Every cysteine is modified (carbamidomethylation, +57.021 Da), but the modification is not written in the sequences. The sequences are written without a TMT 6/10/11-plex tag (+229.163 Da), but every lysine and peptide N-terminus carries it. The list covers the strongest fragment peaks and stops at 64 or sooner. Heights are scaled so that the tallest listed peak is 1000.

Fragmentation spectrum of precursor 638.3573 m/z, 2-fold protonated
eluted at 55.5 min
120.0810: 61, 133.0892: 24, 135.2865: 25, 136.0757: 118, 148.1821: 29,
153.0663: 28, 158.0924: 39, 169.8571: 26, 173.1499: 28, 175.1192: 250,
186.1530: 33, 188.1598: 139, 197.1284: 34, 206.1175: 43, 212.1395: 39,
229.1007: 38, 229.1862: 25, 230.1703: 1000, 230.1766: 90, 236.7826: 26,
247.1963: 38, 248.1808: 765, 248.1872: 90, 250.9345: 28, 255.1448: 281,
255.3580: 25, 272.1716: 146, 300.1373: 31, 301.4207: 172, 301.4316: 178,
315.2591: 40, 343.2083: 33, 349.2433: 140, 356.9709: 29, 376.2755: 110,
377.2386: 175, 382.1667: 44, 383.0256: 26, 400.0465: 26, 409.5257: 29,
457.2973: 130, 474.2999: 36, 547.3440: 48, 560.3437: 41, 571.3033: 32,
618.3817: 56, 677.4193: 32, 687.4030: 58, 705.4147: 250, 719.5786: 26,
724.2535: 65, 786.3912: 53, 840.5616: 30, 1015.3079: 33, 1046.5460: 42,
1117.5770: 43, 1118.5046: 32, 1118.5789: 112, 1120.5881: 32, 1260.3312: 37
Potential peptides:
1. FLGASPMAPR, probability 99%
PTMs: only the fixed ones; Error: -0.6 ppm; Share of listed intensity explained: 47%; Bonds covered: 8 of 9; Species: Mus musculus
Assigned peaks:
120.0810	imm(F)
158.0924	y1-NH3
175.1192	y1
230.1703	cleaved tag
255.1448	y2-NH3
272.1716	y2
300.1373	int PMA
343.2083	y3
349.2433	a1
377.2386	b1
547.3440	b3
571.3033	y5
618.3817	b4
677.4193	a5
687.4030	b5-H2O
705.4147	b5
786.3912	y8

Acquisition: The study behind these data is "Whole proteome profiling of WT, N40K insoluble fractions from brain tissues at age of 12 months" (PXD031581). Sample organism: Mus musculus. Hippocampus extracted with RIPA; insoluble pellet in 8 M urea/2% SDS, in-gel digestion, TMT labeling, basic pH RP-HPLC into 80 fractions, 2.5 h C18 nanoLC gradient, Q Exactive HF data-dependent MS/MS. The sample: run type: fraction series; material: hippocampus; time: 12 months of age; extract: RIPA-insoluble fraction (8 M urea, 2% SDS); tmt mix: wild type and N40K transgenic; fraction: 30. Protease: trypsin. The spectra come from Q Exactive HF, and fragmentation was by HCD.